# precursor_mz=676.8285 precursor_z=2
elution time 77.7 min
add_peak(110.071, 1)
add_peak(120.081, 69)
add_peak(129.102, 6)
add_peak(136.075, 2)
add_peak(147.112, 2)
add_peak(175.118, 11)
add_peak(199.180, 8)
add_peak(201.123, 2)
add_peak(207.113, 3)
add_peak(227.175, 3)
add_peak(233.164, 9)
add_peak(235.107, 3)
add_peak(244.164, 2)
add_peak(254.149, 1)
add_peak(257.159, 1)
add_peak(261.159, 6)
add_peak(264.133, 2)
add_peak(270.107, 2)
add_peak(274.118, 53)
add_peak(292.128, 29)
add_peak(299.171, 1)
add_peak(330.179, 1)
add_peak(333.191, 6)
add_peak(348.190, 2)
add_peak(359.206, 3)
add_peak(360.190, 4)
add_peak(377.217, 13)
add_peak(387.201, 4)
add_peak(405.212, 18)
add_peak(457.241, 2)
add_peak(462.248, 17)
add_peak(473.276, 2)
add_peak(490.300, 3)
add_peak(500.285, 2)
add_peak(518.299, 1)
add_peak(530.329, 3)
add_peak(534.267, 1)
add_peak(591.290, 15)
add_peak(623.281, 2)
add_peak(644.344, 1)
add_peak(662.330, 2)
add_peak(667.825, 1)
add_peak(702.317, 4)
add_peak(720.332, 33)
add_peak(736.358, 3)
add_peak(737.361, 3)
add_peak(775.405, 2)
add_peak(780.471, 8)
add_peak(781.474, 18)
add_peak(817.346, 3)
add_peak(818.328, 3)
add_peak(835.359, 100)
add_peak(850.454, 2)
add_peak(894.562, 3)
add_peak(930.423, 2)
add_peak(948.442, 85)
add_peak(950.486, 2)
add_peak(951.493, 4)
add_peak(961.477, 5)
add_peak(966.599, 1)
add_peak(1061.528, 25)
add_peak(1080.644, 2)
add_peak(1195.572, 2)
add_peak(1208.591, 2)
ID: GSFLIDEEGMVR
ID confidence: 0.99
Modifications: none; Elemental formula: C58H93N15O20S; Calculated mass: 1351.6442 Da; Explained intensity: 71%; Protein match: Thioredoxin peroxidase (VC_0731, Q9KTZ9); Species: Vibrio cholerae; Residues the ladder does not order: G1-S2, G9-V11
Peaks accounted for:
add_peak(110.071, 1) unknown
add_peak(120.081, 69) imm F
add_peak(129.102, 6) unknown
add_peak(136.075, 2) unknown
add_peak(147.112, 2) unknown
add_peak(175.118, 11) y1
add_peak(199.180, 8) int(LI-CO)
add_peak(201.123, 2) unknown
add_peak(207.113, 3) int(SF-CO)
add_peak(227.175, 3) int(LI)
add_peak(233.164, 9) int(FL-CO)
add_peak(235.107, 3) int(SF)
add_peak(244.164, 2) unknown
add_peak(254.149, 1) unknown
add_peak(257.159, 1) y2-NH3
add_peak(261.159, 6) int(FL)
add_peak(264.133, 2) a3
add_peak(270.107, 2) unknown
add_peak(274.118, 53) b3-H2O
add_peak(292.128, 29) b3
add_peak(299.171, 1) unknown
add_peak(330.179, 1) int(SFL-H2O)
add_peak(333.191, 6) unknown
add_peak(348.190, 2) int(SFL)
add_peak(359.206, 3) unknown
add_peak(360.190, 4) unknown
add_peak(377.217, 13) a4
add_peak(387.201, 4) b4-H2O
add_peak(405.212, 18) b4
add_peak(457.241, 2) unknown
add_peak(462.248, 17) y4
add_peak(473.276, 2) unknown
add_peak(490.300, 3) a5
add_peak(500.285, 2) b5-H2O
add_peak(518.299, 1) b5
add_peak(530.329, 3) unknown
add_peak(534.267, 1) unknown
add_peak(591.290, 15) y5
add_peak(623.281, 2) unknown
add_peak(644.344, 1) unknown
add_peak(662.330, 2) unknown
add_peak(667.825, 1) parent-H2O(2+)
add_peak(702.317, 4) y6-H2O
add_peak(720.332, 33) y6
add_peak(736.358, 3) unknown
add_peak(737.361, 3) unknown
add_peak(775.405, 2) unknown
add_peak(780.471, 8) unknown
add_peak(781.474, 18) unknown
add_peak(817.346, 3) y7-H2O
add_peak(818.328, 3) y7-NH3
add_peak(835.359, 100) y7
add_peak(850.454, 2) unknown
add_peak(894.562, 3) unknown
add_peak(930.423, 2) b9-H2O
add_peak(948.442, 85) unknown
add_peak(950.486, 2) unknown
add_peak(951.493, 4) unknown
add_peak(961.477, 5) unknown
add_peak(966.599, 1) unknown
add_peak(1061.528, 25) y9
add_peak(1080.644, 2) unknown
add_peak(1195.572, 2) unknown
add_peak(1208.591, 2) y10

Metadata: The origin of the sample is Vibrio cholerae O1 biovar El Tor str. N16961. Conditions of this sample: material: cell lysate immunoprecipitate; genotype: wild type with SPA-tagged vcdP over-expression plasmid; treatment: anti-FLAG pull-down; medium: LB; time: mid-log phase. The enzyme used for digestion was trypsin. Measured on Q Exactive Plus (HCD).